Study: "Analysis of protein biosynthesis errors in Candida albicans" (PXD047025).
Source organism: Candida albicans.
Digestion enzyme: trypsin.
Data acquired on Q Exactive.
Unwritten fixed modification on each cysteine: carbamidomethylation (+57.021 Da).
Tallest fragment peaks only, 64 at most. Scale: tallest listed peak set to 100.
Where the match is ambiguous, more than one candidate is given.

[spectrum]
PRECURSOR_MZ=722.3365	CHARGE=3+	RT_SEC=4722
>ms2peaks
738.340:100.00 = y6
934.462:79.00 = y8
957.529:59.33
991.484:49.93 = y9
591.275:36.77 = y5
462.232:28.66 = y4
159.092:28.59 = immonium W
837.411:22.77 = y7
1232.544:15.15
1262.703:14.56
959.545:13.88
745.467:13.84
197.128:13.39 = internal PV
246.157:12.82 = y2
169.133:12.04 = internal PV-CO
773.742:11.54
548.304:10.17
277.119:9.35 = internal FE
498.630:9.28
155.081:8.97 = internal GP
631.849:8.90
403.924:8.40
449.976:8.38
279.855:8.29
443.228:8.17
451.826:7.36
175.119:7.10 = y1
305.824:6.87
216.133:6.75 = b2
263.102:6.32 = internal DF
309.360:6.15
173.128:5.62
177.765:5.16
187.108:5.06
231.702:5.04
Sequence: SKYDFFEAWGPVFESEAR
ID confidence: 0.99
PTMs: none
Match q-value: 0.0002
Protein: Zuotin (ZUO1, Q5AF98)